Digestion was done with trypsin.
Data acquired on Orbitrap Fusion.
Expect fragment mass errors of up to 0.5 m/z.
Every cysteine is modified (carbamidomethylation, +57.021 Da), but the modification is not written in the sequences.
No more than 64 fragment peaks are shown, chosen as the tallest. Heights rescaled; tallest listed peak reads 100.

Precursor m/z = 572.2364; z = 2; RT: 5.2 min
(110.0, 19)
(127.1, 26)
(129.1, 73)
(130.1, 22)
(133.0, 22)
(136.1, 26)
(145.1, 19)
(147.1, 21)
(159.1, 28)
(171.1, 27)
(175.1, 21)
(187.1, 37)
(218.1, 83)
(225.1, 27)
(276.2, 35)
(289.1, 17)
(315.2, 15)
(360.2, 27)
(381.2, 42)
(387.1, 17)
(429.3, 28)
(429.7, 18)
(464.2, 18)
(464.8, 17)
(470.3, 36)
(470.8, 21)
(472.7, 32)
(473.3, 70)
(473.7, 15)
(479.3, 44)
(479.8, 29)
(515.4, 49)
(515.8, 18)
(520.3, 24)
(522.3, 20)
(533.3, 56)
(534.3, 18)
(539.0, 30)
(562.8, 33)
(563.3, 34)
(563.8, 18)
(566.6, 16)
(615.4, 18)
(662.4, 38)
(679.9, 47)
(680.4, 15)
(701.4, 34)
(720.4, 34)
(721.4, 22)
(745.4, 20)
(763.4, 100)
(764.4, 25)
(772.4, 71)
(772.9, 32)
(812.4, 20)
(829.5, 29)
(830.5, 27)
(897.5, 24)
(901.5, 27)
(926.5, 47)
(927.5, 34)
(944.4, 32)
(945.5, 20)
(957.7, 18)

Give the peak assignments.
y1-H2O: 129.1
a1: 133.0
imm. Y: 136.1
y1: 147.1
b2: 218.1
y2: 276.2
b3: 381.2
b4-H2O: 464.2
y5: 533.3
y5+i: 534.3
precursor-H2O(2+): 563.3
y6: 662.4
y7: 763.4
y7+i: 764.4
y8: 926.5
y8+i: 927.5

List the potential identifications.
CGYTEGAEEK, probability 99%

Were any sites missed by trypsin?
The peptide contains none.

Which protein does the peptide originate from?
Transcription termination factor Tfs (Nmar_1756, A9A2X5), residues 23 to 32.

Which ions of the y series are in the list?
y1, y2, y5, y6, y7 and y8.

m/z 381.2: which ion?
The peak at m/z 381.2 is b3: the first 3 residues (CGY), charge 1+.